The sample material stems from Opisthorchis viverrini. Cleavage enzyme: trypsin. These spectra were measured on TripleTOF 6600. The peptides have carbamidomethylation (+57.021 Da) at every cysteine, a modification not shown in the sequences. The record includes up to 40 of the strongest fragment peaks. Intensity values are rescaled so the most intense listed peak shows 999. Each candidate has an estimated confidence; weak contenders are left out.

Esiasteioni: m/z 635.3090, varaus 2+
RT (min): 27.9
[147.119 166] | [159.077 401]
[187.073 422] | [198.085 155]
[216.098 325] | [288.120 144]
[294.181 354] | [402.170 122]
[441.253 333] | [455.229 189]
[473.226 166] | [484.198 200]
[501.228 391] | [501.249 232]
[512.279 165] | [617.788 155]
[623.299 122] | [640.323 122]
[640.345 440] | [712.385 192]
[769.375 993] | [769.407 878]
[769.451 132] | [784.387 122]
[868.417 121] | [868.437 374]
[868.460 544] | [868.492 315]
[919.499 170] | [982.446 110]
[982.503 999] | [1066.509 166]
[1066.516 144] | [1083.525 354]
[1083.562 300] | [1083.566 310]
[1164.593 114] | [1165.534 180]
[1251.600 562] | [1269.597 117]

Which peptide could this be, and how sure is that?
DATNVEQAFFK - 99%

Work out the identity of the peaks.
159.077 is a2, 187.073 is b2, 198.085 is TN-H2O internal, 216.098 is TN internal, 288.120 is b3, 294.181 is y2, 402.170 is b4, 441.253 is y3, 484.198 is b5-NH3, 501.228 is b5, 512.279 is y4, 623.299 is y5-NH3, 640.345 is y5, 769.375 is y6, 868.460 is y7, 982.503 is y8, 1066.516 is y9-NH3, 1083.562 is y9